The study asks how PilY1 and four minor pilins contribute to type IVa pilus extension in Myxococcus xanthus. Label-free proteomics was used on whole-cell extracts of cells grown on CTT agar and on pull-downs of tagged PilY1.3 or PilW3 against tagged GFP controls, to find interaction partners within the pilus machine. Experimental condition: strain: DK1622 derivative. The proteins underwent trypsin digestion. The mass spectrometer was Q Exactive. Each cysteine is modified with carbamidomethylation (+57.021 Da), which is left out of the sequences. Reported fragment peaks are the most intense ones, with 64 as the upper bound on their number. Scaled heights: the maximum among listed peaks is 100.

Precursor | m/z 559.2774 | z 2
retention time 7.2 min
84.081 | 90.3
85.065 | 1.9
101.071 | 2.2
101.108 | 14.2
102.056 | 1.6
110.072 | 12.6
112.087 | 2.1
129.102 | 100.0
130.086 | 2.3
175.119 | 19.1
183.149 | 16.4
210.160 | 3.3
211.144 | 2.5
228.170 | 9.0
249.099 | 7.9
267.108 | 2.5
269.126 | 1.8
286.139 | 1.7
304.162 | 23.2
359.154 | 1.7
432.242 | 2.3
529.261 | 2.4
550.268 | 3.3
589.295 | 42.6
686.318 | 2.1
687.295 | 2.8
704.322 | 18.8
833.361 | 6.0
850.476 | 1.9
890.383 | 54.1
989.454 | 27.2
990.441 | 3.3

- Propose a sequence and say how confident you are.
  KVGEDGVEER
P(correct): 0.99

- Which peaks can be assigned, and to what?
  84.081 [imm(K-NH3)], 101.108 [a1], 102.056 [imm(E)], 112.087 [imm(R-NH3)], 175.119 [y1], 210.160 [b2-H2O], 211.144 [b2-NH3], 228.170 [b2], 286.139 [int. VGE], 304.162 [y2], 529.261 [b5], 550.268 [prec-H2O^2], 589.295 [y5], 687.295 [y6-NH3], 704.322 [y6], 833.361 [y7], 890.383 [y8], 989.454 [y9]

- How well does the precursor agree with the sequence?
  A theoretical m/z of 559.2778 puts the error at -0.8 ppm.

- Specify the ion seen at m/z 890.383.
  The ion y8 gives the peak at m/z 890.383; it corresponds to the last 8 residues (GEDGVEER), charge 1+.

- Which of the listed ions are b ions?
  b2 and b5.